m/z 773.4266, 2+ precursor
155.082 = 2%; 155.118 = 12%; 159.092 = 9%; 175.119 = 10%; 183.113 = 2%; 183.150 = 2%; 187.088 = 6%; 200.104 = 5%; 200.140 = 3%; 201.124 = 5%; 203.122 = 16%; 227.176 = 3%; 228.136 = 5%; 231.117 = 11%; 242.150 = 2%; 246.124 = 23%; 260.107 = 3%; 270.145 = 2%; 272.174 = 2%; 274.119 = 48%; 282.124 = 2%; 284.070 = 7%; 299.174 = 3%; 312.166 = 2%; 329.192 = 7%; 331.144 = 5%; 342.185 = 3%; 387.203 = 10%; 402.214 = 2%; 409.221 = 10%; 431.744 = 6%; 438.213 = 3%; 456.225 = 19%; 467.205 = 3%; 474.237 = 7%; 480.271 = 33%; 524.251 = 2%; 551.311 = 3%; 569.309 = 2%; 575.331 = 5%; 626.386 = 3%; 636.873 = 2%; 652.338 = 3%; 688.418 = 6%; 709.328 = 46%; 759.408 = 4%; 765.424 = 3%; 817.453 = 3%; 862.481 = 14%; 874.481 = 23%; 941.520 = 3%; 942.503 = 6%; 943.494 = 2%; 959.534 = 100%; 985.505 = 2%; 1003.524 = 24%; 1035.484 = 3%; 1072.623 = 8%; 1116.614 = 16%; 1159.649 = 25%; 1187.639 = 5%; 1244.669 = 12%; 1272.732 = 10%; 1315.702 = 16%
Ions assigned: 175.119 -> y1 +R | 409.221 -> y3 +AY | 524.251 -> y4 +D | 652.338 -> y5 +K | 765.424 -> y6 +L | 862.481 -> y7 +P | 431.744 -> y7 2+ | 959.534 -> y8 +P | 480.271 -> y8 2+ | 1072.623 -> y9 +L | 1159.649 -> y10 +S | 1272.732 -> y11 +L | 636.873 -> y11 2+ | 274.119 -> b2 +SW | 387.203 -> b3 +L | 474.237 -> b4 +S | 941.520 -> y8-H2O | 942.503 -> y8-NH3 | 456.225 -> b4-H2O | 246.124 -> a2 | 183.113 -> LS-H2O internal | 201.124 -> LS internal | 159.092 -> imm W
Top candidate: SWLSLPPLKDAYR [high, 99%]
Modifications: none; Molecular formula: C73H112N18O19; Precursor error: +2.3 ppm; Share of listed intensity explained: 56%; Cleavages seen: 10 of 12; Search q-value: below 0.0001
Looks chimeric with: VMAGALEGEIFVGPR, charge 2, m/z 773.41; its peaks: 231.117 -> b2 | 272.174 -> y2 | 329.192 -> y3 | 575.331 -> y5 | 688.418 -> y6 | 874.481 -> y8 | 1003.524 -> y9 | 1116.614 -> y10 | 1187.639 -> y11 | 1244.669 -> y12 | 1315.702 -> y13

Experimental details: The sample comes from Bombyx mori. The enzyme used for digestion was trypsin. Tandem mass spectra were obtained on Orbitrap Exploris 480 by means of HCD fragmentation.